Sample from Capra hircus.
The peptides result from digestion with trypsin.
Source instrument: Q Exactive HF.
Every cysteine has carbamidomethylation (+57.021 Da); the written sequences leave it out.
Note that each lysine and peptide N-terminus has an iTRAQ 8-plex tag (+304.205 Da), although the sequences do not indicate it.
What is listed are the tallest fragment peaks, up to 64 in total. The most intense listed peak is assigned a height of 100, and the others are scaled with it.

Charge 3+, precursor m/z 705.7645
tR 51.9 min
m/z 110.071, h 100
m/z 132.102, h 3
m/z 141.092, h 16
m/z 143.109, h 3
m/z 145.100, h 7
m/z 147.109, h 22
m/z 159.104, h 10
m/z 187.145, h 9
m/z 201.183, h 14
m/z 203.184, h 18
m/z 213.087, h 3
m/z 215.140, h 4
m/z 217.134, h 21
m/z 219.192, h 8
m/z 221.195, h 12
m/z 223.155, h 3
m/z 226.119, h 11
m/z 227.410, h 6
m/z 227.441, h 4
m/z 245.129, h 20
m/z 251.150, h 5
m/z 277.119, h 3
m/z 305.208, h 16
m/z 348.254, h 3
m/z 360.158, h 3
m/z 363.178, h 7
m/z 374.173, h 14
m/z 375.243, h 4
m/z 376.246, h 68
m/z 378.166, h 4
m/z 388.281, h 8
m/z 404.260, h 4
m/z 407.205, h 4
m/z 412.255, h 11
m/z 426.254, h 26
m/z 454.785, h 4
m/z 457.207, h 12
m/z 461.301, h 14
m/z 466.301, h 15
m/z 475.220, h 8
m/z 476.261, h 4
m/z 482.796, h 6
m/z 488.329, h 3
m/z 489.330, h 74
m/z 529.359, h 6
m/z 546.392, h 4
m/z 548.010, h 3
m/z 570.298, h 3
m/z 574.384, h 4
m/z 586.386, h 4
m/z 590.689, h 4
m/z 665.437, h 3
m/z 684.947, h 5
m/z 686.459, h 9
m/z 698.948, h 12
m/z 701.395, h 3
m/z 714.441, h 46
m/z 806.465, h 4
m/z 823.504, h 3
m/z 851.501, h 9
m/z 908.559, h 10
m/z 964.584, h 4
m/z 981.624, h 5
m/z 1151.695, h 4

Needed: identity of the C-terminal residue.
Leucine or isoleucine (L/I).

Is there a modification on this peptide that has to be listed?
Negative.

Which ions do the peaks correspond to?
{"132.102": "y1", "1151.695": "y7", "376.246": "b1", "489.330": "b2", "586.386": "b3", "714.441": "b4", "851.501": "b5", "426.254": "b5^2+", "964.584": "b6", "482.796": "b6^2+", "698.948": "b7^2+", "701.395": "y6-H2O", "348.254": "a1", "823.504": "a5", "187.145": "internal TL-CO", "215.140": "internal TL", "217.134": "internal PF-CO", "223.155": "internal HL-CO", "226.119": "internal PQ", "245.129": "internal PF", "251.150": "internal HL", "277.119": "internal FE", "363.178": "internal PQH", "378.166": "internal FET", "475.220": "internal PFET", "476.261": "internal LPQH", "546.392": "internal LK", "806.465": "internal KPFE", "908.559": "internal PQHLK", "110.071": "H immonium"}

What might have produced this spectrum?
ALPQHLKPFETLL
Est. probability: 99%
Lower-ranked matches: none found

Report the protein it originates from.
Glutathione S-transferase P (GSTP1, Q9TTY8), residues 122 to 134; number of other genes with the same peptide: 1.

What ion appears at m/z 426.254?
At m/z 426.254 the ion is b5^2+, which denotes the first 5 residues (ALPQH), charge 2+.

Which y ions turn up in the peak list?
y1 and y7.

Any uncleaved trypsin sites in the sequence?
Zero missed sites.